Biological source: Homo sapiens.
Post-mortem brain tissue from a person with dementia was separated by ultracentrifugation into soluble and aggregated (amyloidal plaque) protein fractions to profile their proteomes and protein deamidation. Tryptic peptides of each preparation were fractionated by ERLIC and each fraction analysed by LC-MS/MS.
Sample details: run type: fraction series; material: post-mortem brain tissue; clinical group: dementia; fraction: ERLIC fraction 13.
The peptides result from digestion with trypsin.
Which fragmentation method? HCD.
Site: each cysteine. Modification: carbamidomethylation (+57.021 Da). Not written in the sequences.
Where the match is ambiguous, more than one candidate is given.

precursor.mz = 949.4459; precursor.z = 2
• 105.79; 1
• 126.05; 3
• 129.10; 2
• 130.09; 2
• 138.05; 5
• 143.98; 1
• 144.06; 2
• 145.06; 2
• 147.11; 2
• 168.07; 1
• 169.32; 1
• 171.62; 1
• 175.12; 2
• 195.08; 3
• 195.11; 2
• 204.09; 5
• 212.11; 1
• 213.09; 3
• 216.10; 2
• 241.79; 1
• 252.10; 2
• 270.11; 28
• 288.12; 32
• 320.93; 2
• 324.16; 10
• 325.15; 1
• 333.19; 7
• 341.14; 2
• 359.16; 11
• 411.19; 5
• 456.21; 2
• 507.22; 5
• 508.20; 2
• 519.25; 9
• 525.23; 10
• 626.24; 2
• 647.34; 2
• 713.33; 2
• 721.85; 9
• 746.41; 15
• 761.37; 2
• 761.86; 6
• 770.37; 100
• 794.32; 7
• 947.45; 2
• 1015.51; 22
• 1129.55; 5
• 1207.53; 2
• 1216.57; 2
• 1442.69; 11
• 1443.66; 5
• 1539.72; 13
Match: [+42.0106]-TSGAPPESNPGDVKGEGTR - 99%
Chemical formula: C77H124N24O32
Precursor error: -2.2 ppm
Share of listed intensity explained: 84%
Cleavages seen: 11 of 18
Organism: Homo sapiens
Precursor neutral mass: 1896.877 Da
Assignments: b1 at 144.06; int SG at 145.06; y1 at 175.12; int PP at 195.11; b2-H2O at 213.09; int SGA at 216.10; b3-H2O at 270.11; b3 at 288.12; int PPE at 324.16; y3 at 333.19; b4-H2O at 341.14; b4 at 359.16; int PPES at 411.19; b5 at 456.21; y5 at 519.25; int PPESN at 525.23; y6 at 647.34; y14-NH3²⁺ at 713.33; y14²⁺ at 721.85; y7 at 746.41; y15-H2O²⁺ at 761.37; y15-NH3²⁺ at 761.86; y15²⁺ at 770.37; y10 at 1015.51; y11 at 1129.55; y14 at 1442.69; y15 at 1539.72